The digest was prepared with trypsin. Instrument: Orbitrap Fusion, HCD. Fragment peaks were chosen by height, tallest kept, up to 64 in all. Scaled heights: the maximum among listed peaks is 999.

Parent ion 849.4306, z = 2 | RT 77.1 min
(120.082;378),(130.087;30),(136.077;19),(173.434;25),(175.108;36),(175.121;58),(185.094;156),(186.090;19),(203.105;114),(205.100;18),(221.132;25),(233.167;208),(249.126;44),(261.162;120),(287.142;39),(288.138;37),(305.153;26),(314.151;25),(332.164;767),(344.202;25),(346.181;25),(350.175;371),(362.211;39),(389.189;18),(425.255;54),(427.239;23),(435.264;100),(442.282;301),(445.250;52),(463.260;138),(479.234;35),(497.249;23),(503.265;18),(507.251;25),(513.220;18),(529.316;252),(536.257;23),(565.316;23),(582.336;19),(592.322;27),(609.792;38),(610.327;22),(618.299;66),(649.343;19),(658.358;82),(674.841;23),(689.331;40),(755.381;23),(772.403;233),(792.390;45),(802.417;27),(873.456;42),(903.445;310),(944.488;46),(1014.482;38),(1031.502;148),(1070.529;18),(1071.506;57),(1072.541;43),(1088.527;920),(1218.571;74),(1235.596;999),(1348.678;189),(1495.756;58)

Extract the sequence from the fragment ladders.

Precursor m/z = 849.4306, charge = 2+, neutral mass = 1696.847 Da.

We read the y series from the C-terminus, starting from water plus a proton (19.018):
y1 175.121: +156.103 = R
y 442.282: +267.161 = a gap, left open
y 529.316: +87.034 = S
y 658.358: +129.042 = E
y 772.403: +114.045 = N
y 903.445: +131.042 = M
y 1031.502: +128.057 = Q
y 1088.527: +57.025 = G
y 1235.596: +147.069 = F
y 1348.678: +113.082 = L/I
y 1495.756: +147.078 = F
From the end of the y ladder to the whole peptide (MH+): 202.10 = a gap consistent with T + T

Take a proton (1.007) as the start and read the b series from the N-terminus:
b2 203.105: +202.098 = a gap consistent with T + T
b3 350.175: +147.070 = F
b4 463.260: +113.085 = L/I
b5 610.327: +147.067 = F

The steps fix <202.098>FLFGQMNES<267.161>R, where a mass stands for residues that they leave open. Any L could be I.

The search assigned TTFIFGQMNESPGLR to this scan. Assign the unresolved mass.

TT weighs 202.095, for the gap of 202.098.
PGL weighs 267.158, for the gap of 267.161.
Whole peptide: calculated 1696.824 Da, measured 1696.847.

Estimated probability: 99%
Assignments: y11 1235.596, y10 1088.527, b3-H2O 332.164, immonium F 120.082, b3 350.175, y8 903.445, y4 442.282, y5 529.316, y7 772.403, internal FI-CO 233.167, y12 1348.678, b2-H2O 185.094, y9 1031.502, b4 463.260, internal FI 261.162, b2 203.105, a4 435.264, y6 658.358, y11-NH3 1218.571, y11++ 618.299, y13 1495.756, y1 175.121, y10-NH3 1071.506, y4-NH3 425.255, b4-H2O 445.250, internal TF 249.126, internal TFI 362.211, y9-NH3 1014.482, y11-NH3++ 609.792, a2 175.108, b5-H2O 592.322, internal TFI-H2O 344.202, y9-H2O++ 507.251, internal TF-CO 221.132, y12++ 674.841, y7-NH3 755.381, y10-NH3++ 536.257, b5 610.327, internal GQ 186.090, a5 582.336, b6-H2O 649.343, internal FG 205.100